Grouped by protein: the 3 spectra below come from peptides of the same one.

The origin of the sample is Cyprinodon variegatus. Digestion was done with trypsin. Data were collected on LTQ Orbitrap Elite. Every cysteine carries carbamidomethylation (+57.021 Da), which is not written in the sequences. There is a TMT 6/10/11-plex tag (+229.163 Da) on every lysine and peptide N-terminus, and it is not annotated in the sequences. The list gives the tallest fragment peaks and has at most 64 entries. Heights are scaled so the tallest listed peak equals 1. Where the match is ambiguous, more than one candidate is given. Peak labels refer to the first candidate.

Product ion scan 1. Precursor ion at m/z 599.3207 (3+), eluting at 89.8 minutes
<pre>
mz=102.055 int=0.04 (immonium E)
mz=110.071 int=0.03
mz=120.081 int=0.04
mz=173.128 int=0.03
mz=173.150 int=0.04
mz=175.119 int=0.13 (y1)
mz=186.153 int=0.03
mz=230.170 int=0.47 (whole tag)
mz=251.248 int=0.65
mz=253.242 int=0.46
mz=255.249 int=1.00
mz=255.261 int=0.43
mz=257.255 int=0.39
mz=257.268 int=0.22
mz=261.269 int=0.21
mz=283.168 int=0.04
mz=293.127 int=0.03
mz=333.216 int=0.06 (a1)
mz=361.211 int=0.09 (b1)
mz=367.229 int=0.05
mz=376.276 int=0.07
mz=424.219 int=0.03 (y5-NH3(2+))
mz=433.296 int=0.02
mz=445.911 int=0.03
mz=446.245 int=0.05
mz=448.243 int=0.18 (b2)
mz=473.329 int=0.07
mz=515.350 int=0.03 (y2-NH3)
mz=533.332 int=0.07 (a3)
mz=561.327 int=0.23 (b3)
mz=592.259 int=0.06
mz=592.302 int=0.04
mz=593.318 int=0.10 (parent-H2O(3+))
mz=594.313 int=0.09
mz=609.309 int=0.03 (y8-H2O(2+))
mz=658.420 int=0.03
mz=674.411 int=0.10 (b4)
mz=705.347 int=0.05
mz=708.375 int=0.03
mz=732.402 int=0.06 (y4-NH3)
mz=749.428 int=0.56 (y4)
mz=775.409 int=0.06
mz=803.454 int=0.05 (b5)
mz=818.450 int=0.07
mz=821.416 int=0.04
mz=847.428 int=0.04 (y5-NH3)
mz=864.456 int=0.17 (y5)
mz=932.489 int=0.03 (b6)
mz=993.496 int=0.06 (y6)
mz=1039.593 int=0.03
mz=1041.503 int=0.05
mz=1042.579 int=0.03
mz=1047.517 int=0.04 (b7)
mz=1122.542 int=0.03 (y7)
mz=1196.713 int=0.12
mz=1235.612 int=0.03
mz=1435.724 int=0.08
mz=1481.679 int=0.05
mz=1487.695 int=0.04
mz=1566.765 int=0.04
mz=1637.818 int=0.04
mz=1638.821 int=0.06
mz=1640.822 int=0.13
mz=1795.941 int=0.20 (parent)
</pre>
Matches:
1. MSLIEEDGCKR, probability 0.99

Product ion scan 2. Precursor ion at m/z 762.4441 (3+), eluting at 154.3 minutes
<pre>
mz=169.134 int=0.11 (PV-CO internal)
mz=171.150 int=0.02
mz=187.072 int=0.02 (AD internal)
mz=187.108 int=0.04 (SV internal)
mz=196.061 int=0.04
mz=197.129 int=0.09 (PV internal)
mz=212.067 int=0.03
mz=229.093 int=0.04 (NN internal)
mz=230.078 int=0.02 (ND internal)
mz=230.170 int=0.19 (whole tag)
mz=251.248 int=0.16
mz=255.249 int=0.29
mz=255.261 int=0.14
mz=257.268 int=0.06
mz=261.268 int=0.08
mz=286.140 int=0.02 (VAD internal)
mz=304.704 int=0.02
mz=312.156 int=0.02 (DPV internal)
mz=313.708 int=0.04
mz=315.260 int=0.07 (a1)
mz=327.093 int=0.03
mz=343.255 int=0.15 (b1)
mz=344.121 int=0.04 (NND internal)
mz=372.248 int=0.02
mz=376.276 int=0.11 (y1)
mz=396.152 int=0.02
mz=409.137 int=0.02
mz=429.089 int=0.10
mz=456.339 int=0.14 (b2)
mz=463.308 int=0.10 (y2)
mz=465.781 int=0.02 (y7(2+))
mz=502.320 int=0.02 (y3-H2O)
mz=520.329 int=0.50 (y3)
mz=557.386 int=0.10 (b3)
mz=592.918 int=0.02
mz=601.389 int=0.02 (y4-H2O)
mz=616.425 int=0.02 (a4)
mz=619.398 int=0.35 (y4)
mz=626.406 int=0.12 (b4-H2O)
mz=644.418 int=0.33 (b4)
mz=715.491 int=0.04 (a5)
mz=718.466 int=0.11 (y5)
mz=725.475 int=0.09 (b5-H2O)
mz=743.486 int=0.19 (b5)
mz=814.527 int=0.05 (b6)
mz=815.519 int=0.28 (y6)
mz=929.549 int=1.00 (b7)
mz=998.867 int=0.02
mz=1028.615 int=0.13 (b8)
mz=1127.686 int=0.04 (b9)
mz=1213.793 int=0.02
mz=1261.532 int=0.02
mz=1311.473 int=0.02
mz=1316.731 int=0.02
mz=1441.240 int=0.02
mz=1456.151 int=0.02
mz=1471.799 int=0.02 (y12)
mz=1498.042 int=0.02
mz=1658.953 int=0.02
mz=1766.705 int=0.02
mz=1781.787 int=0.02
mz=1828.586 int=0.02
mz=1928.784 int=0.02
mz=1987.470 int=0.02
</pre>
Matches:
1. LITSVADVVNNDPVVGSK, probability 0.99

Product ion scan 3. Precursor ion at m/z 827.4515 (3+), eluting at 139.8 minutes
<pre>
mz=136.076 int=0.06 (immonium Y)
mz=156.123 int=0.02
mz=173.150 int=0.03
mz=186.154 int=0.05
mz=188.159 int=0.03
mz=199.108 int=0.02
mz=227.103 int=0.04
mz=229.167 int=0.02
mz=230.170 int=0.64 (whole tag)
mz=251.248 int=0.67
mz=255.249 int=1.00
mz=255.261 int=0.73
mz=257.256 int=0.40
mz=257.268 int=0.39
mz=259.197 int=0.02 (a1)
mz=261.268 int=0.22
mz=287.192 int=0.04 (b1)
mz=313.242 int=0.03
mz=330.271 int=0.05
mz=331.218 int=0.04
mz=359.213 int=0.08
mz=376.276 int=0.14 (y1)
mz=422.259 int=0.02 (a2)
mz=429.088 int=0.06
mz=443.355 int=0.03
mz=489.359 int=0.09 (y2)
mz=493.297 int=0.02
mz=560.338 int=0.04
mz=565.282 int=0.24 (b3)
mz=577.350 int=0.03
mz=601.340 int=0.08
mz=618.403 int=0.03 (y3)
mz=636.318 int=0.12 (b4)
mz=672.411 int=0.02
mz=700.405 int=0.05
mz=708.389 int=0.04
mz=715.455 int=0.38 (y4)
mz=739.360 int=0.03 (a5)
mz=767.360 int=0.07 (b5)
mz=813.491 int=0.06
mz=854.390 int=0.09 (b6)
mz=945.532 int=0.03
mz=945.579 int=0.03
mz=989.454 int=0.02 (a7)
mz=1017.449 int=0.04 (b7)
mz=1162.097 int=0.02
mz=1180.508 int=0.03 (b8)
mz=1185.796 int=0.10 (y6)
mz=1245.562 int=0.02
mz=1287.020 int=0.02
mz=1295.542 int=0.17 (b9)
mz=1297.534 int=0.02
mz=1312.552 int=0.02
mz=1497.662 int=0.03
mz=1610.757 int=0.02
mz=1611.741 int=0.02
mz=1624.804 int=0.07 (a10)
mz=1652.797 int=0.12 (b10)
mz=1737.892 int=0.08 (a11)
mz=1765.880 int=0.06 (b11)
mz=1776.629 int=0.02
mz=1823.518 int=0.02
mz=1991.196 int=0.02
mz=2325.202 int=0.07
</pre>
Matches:
1. GYDAMSYYDKIPELK, probability 0.99
Probable second peptide in the scan: ELEVLMMSNK, charge 2, m/z 826.46; its peaks: 577.350 [y3], 601.340 [b3], 700.405 [b4], 708.389 [y4], 813.491 [b5]

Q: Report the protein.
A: Alpha-1,4 glucan phosphorylase (A0A3Q2CIL7).

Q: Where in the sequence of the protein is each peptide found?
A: MSLIEEDGCKR (472-482), LITSVADVVNNDPVVGSK (666-683), GYDAMSYYDKIPELK (769-783).

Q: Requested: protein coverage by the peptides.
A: The peptides include 44 of the 898 residues of the protein (5%).